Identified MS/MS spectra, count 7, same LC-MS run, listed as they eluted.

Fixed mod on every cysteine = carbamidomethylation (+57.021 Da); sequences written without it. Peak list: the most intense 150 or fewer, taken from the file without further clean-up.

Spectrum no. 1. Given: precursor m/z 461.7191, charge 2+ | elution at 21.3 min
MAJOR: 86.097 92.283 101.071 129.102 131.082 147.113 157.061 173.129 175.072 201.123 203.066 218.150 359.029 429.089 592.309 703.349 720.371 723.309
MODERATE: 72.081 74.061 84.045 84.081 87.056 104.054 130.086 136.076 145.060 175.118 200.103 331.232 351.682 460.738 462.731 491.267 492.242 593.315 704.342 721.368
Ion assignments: 203.066 (b(2)), 101.071 (immonium Q), 86.097 (immonium L/I), 175.072 (a(2)), 129.102 (y(1)-H2O), 147.113 (y(1)), 218.150 (y(2)), 703.349 (y(6)-NH3), 592.309 (y(5)), 720.371 (y(6)), 201.123 (y(2)-NH3), 84.081 (immonium K-NH3), 351.682 (y(6)-H2O++), 130.086 (y(1)-NH3), 491.267 (y(4)), 593.315 (y(5) isotope), 721.368 (y(6) isotope), 331.232 (y(3)), 84.045 (immonium Q-NH3), 74.061 (immonium T)
Peptide: SDQTCLAK (0.99)

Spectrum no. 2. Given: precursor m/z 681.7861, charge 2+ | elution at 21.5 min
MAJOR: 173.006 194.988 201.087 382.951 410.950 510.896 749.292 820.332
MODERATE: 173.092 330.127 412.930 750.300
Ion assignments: 201.087 (b(2)), 820.332 (y(8)), 749.292 (y(7)), 750.300 (y(7) isotope), 330.127 (b(3)), 173.092 (a(2))
Peptide: AEEAAAAGGDDEEK (0.90)

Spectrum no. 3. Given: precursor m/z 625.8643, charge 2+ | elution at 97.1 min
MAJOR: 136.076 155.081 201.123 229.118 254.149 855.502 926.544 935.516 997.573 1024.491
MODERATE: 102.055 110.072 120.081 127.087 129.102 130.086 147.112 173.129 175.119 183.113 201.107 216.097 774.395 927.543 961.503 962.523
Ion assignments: 155.081 (b(2)), 997.573 (y(10)), 254.149 (b(3)), 926.544 (y(9)), 855.502 (y(8)), 127.087 (a(2)), 927.543 (y(9) isotope), 175.119 (y(1))
Peptide: GPVAATIQAGPLR (0.90)

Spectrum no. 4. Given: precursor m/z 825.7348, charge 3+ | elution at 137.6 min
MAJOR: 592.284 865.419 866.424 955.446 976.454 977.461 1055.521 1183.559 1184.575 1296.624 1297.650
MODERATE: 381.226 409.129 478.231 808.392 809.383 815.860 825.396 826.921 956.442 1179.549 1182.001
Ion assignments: 865.419 (y(8)), 1183.559 (b(11)), 1296.624 (b(12)), 866.424 (y(8) isotope), 976.454 (y(9)-NH3), 592.284 (b(11)++), 955.446 (b(9)), 977.461 (y(9)-NH3 isotope), 1179.549 (y(10)), 956.442 (b(9) isotope), 478.231 (b(9)++), 808.392 (y(7)), 809.383 (y(14)-H2O++), 381.226 (y(3))
Peptide: TEGRPLDADVELWQGPDNTPHK (0.90)

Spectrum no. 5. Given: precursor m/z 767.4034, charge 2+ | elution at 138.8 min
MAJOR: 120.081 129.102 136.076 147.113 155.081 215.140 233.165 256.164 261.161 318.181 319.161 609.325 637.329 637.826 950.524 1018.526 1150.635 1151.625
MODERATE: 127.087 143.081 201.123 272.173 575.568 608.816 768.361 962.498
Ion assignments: 120.081 (immonium F), 233.165 (a(2)), 129.102 (y(1)-H2O), 637.826 (y(13)++ isotope), 637.329 (y(13)++), 319.161 (y(3)), 1018.526 (y(10)), 155.081 (int(GP)), 261.161 (b(2)), 147.113 (y(1)), 318.181 (b(3)), 127.087 (int(GP-CO)), 608.816 (y(12)++)
Peptide: FIGPTGPVM[Oxidation]SVLGDK (0.90)

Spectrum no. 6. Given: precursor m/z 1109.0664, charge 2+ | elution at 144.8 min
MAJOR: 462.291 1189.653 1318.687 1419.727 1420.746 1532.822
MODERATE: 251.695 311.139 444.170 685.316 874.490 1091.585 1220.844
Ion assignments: 1419.727 (y(14)), 1532.822 (y(15)), 1318.687 (y(13)), 1189.653 (y(12)), 462.291 (y(4)), 444.170 (int(EDQA)), 874.490 (y(9)), 685.316 (b(6))
Peptide: IEDQAQLTEVTDAAGNVTTLK (0.90)

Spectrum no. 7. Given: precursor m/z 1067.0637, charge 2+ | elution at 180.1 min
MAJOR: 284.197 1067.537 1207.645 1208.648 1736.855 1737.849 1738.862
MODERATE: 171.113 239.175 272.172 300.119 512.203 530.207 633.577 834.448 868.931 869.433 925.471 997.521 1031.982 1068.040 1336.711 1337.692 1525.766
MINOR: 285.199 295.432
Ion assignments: 1737.849 (y(15) isotope), 284.197 (b(3)), 1736.855 (y(15)), 1207.645 (y(10)), 1738.862 (y(15) 2nd isotope), 1208.648 (y(10) isotope), 530.207 (int(PDSTE)), 272.172 (y(2)), 868.931 (y(15)++), 834.448 (y(7)), 171.113 (b(2)), 997.521 (y(8)), 300.119 (int(PDS)), 925.471 (y(16)++), 285.199 (b(3) isotope)
Peptide: GIILPDSTEPIYGTQYLPR (0.90)

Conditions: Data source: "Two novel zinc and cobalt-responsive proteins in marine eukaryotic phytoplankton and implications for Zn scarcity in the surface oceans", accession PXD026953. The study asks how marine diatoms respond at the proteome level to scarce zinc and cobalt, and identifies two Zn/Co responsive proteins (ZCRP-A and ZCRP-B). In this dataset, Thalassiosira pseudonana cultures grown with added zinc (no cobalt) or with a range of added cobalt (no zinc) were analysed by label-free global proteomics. Experimental condition: organism: Thalassiosira pseudonana; strain: CCMP1335; material: whole cells; treatment: zinc added (no cobalt); time: log phase; medium: EDTA-buffered trace metal seawater medium. Digestion was done with trypsin. Measured on Q Exactive.